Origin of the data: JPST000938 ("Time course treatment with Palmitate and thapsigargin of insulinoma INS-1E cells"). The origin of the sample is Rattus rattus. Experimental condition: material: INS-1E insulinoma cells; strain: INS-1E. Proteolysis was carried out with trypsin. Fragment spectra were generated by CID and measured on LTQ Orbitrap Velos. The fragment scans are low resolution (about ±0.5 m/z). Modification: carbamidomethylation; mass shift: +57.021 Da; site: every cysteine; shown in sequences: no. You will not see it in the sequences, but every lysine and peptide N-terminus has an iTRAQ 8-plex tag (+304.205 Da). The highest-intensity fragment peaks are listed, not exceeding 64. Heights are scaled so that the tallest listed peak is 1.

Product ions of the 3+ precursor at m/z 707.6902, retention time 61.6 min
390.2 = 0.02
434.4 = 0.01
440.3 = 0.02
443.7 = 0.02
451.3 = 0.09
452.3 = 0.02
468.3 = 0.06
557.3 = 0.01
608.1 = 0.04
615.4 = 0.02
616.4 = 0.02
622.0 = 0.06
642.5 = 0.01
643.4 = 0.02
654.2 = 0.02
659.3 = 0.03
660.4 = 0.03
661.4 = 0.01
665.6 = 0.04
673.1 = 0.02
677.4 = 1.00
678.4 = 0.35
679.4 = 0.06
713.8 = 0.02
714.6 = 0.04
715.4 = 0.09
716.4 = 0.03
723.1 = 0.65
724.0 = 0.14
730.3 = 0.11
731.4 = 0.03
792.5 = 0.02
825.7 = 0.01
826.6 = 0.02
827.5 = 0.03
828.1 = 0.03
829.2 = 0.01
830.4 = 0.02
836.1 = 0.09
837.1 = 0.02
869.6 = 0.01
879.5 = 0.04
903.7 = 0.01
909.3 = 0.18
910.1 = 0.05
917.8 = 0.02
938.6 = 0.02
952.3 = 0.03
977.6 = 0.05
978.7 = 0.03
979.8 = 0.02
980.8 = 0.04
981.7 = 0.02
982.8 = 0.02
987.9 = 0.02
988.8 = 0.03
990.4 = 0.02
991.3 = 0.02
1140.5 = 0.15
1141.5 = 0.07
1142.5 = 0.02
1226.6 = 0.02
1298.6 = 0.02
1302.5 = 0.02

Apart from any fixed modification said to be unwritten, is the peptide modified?
None to report.

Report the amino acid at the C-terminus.
The residue is arginine (R).

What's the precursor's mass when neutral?
The neutral mass is 2120.049 Da, from (m/z − 1.00728) × 3.

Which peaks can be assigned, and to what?
  451.3 y3
  452.3 y3 13C
  468.3 b1
  615.4 b2
  622.0 b7++
  665.6 b8++
  677.4 y5
  678.4 y5 13C
  723.1 b9++
  730.3 b3
  731.4 b3 13C
  836.1 b11++
  879.5 y7
  909.3 b12-NH3++
  917.8 b12++

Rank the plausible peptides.
1. YFDRINESDPEYLR (0.99)

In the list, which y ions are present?
y3, y5 and y7.

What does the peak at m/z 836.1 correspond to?
The ion b11++ accounts for m/z 836.1: the first 11 residues (YFDRINESDPE), charge 2+.

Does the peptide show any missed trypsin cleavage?
Yes, 1: after R4.

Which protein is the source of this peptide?
Gamma-adducin (Add3, Q62847, Rattus norvegicus), residues 24 to 37.